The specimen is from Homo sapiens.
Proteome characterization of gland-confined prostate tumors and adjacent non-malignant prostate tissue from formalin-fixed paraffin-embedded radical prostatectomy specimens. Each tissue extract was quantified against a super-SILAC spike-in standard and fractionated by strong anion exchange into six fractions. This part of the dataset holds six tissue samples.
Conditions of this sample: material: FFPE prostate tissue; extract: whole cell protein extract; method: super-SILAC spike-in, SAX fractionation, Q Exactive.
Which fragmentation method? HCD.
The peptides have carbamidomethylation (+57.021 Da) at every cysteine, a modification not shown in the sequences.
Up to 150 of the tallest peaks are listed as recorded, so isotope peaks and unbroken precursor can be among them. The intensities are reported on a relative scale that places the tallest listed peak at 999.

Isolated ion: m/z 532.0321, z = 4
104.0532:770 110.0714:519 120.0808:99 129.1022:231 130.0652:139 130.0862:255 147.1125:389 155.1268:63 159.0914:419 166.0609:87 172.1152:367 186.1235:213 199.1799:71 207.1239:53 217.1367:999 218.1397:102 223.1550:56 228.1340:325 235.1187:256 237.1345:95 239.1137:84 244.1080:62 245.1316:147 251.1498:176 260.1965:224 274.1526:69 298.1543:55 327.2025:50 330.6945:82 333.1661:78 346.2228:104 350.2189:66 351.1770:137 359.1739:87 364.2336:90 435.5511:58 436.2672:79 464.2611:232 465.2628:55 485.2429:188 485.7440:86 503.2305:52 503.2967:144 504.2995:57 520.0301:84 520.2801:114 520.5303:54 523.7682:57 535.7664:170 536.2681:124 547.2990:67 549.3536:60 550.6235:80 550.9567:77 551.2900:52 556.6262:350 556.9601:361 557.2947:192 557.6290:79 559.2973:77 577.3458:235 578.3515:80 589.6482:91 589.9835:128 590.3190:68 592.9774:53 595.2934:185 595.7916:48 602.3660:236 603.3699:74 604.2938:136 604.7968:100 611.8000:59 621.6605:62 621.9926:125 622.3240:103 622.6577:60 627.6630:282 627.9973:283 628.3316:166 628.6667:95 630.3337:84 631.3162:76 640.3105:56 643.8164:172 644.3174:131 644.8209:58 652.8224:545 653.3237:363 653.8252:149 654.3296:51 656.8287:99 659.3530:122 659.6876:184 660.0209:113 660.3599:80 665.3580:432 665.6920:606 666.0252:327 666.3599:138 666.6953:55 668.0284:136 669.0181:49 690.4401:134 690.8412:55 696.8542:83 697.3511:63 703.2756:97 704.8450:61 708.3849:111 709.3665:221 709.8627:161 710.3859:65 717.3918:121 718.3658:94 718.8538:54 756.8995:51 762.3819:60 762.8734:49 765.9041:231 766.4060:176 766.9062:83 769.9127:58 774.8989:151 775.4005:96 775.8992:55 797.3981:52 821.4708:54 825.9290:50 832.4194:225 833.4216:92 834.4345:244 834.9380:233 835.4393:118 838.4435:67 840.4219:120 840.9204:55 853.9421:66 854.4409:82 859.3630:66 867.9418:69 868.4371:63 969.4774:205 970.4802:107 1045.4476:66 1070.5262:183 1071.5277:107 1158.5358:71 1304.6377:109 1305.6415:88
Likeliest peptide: MLNVHLLPHTHDDVGWLK - 99%
Modifications: none
Molecular formula: C97H149N27O25S
Monoisotopic mass: 2124.0939 Da
Error: +2.6 ppm
Bonds covered: 17 of 17
Protein match: Lysosomal alpha-mannosidase (MAN2B1, O00754)
Observed mass: 2124.099 Da
Interpreted peaks:
y1+ +K 147.1125
y2+ +L 260.1965
y4+ +GW 503.2967
y5+ +V 602.3660
y6+ +D 717.3918
y7+ +D 832.4194
y8+ +H 969.4774
y8++ 485.2429
y9+ +T 1070.5262
y9++ 535.7664
y10++ +H 604.2938
y11+ +P 1304.6377
y11++ 652.8224
y11+++ 435.5511
y12++ +L 709.3665
y13++ +L 765.9041
y14++ +H 834.4345
y14+++ 556.6262
y15+++ +V 589.6482
y16+++ +N 627.6630
y17+++ +L 665.3580
b2+ +ML 245.1316
b3+ +N 359.1739
b5++ +VH 298.1543
b6+ +L 708.3849
b7+ +L 821.4708
b15++ 840.4219
y1-H2O+ 129.1022
y1-NH3+ 130.0862
y11-H2O++ 643.8164
y13-H2O++ 756.8995
y14-NH3++ 825.9290
a2+ 217.1367
internal-PH-CO 207.1239
internal-HL-CO 223.1550
internal-LN 228.1340
internal-PH 235.1187
internal-VH 237.1345
internal-HT 239.1137
internal-GW 244.1080
internal-HL 251.1498
internal-LNV 327.2025
internal-VHL 350.2189
internal-NVH 351.1770
internal-HLL 364.2336
internal-LNVH 464.2611
internal-PHTHDD 703.2756
Imm-M 104.0532
Imm-H 110.0714
Imm-W 159.0914
a2+ 13C 218.1397
internal-LNVH 13C 465.2628
y8++ 13C 485.7440
y4+ 13C 504.2995
y9++ 13C 536.2681
y14+++ 13C 556.9601
y14+++ 13C2 557.2947
y14+++ 13C3 557.6290
y15+++ 13C 589.9835
y15+++ 13C2 590.3190
y5+ 13C 603.3699
y10++ 13C 604.7968
y16+++ 13C 627.9973
y16+++ 13C2 628.3316
y16+++ 13C3 628.6667
y11-H2O++ 13C 644.3174
y11-H2O++ 13C2 644.8209
y11++ 13C 653.3237
y11++ 13C2 653.8252
y11++ 13C3 654.3296
y17+++ 13C 665.6920
y17+++ 13C2 666.0252
y17+++ 13C3 666.3599
y12++ 13C 709.8627
y13++ 13C 766.4060
y13++ 13C2 766.9062
y7+ 13C 833.4216
y14++ 13C 834.9380
y14++ 13C2 835.4393
b15++ 13C 840.9204
y8+ 13C 970.4802
y9+ 13C 1071.5277
y11+ 13C 1305.6415